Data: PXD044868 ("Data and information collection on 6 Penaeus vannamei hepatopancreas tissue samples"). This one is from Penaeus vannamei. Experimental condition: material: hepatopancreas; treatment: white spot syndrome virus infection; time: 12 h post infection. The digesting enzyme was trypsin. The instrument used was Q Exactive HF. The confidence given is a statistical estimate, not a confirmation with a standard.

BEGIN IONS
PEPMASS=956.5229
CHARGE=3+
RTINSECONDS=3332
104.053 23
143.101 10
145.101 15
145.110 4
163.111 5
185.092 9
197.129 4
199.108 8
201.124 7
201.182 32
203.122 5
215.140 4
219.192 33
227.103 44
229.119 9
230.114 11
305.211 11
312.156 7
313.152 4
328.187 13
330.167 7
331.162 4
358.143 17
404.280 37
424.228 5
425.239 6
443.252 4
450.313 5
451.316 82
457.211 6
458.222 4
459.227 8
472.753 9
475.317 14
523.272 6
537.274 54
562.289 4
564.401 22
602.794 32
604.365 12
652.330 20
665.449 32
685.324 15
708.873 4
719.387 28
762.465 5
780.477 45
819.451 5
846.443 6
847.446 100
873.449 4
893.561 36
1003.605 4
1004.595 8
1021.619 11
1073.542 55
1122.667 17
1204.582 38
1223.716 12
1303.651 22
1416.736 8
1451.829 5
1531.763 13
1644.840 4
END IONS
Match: [+304.2054]-VAEDQPEMVLDLTTQLDTLK[+304.2054] (0.99)
Share of listed intensity explained: 76%
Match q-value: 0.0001
Order not shown by the fragments: P6-E7
Peak labels:
451.316,y_1 +K[+304.2054]
564.401,y_2 +L
665.449,y_3 +T
780.477,y_4 +D
893.561,y_5 +L
1021.619,y_6 +Q
1122.667,y_7 +T
1223.716,y_8 +T
1451.829,y_10 +DL
404.280,b_1 +[+304.2054]-V
475.317,b_2 +A
604.365,b_3 +E
719.387,b_4 +D
847.446,b_5 +Q
1073.542,b_7 +PE
1204.582,b_8 +M
1303.651,b_9 +V
1416.736,b_10 +L
1531.763,b_11 +D
1644.840,b_12 +L
762.465,y_4-H2O
1003.605,y_6-H2O
1004.595,y_6-NH3
819.451,a_5
197.129,int. LT-H2O
199.108,int. PE-CO
201.124,int. LD-CO
215.140,int. LT
227.103,int. PE
229.119,int. LD
230.114,int. TQ
312.156,int. DLT-H2O
313.152,int. TTQ-H2O
328.187,int. VLD
330.167,int. DLT
331.162,int. TTQ
358.143,int. PEM
443.252,int. LDLT
457.211,int. PEMV
458.222,int. TQLD
459.227,int. MVLD
685.324,int. PEMVLD
104.053,immonium M
305.211,intact tag